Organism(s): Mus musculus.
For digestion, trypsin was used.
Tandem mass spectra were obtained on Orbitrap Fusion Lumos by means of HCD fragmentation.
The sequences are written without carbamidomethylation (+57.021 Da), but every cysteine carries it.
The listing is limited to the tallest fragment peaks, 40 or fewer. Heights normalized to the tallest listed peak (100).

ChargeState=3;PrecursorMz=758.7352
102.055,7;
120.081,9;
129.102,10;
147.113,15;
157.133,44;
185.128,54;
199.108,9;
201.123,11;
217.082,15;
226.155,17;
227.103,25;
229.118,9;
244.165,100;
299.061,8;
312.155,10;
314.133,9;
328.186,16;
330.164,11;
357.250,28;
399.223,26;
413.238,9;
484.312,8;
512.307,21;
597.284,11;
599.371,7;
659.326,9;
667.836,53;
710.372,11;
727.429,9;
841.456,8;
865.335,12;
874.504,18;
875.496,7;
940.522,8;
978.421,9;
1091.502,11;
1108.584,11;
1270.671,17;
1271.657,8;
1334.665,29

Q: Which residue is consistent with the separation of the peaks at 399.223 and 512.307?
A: The spacing comes out at 113.084. That corresponds to leucine or isoleucine (L/I), residue mass 113.084.

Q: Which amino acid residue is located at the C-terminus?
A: It is lysine (K).

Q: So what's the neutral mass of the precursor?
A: Taking the proton mass 1.00728 off the m/z and then multiplying by 3 gives 2273.184 Da.

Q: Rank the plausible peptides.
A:
* ALVDILSEVPESM[Oxidation]FQEILPK 99%

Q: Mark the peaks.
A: immonium E at 102.055; immonium F at 120.081; y1-H2O at 129.102; y1 at 147.113; a2 at 157.133; b2 at 185.128; internal-PE-CO at 199.108; internal-LS at 201.123; internal-SE at 217.082; y2-H2O at 226.155; internal-PE at 227.103; internal-DI at 229.118; y2 at 244.165; internal-LSE-H2O at 312.155; internal-PES at 314.133; internal-LVD at 328.186; internal-LSE at 330.164; y3 at 357.250; b4 at 399.223; a5 at 484.312; b5 at 512.307; y5 at 599.371; y11-NH3^2 at 659.326; y11^2 at 667.836; y6 at 727.429; y7 at 874.504; y11-CH4SO at 1270.671; y11 at 1334.665

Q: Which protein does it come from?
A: Myb-binding protein 1A (Mybbp1a, Q7TPV4), residues 178 to 197.

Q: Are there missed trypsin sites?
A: It has none.

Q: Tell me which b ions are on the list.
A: b2, b4 and b5.

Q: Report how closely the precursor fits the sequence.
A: Theoretical m/z 758.7361; mass error -1.2 ppm.